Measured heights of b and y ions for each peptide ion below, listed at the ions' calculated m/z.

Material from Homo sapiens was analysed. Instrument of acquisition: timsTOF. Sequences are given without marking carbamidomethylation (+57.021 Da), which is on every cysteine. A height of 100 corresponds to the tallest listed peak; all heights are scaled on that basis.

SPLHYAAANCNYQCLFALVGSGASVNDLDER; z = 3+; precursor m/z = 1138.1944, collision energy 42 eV
659.815 / 42 y13 2+
740.373 / 35 b7
751.876 / 63 y15 2+
761.342 / 100 y6
860.411 / 93 y7
882.385 / 44 b15 2+
925.453 / 39 b9
947.443 / 49 y8
955.919 / 54 b16 2+
991.438 / 78 b17 2+
1075.501 / 55 y10
1097.514 / 55 b19 2+
1169.541 / 46 b21 2+
1198.052 / 53 b22 2+
1219.555 / 44 y12
1318.623 / 27 y13
1502.745 / 9 y15

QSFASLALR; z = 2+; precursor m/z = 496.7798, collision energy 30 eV
288.203 / 59 y2
363.166 / 43 b3
472.324 / 24 y4
559.356 / 100 y5
630.393 / 38 y6
777.462 / 71 y7
818.441 / 57 b8
864.494 / 48 y8

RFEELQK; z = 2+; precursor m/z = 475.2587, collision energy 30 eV
304.177 / 8 b2
388.255 / 24 y3
433.219 / 41 b3
517.298 / 41 y4
562.262 / 100 b4
646.341 / 17 y5
675.346 / 76 b5
793.409 / 20 y6
803.405 / 10 b6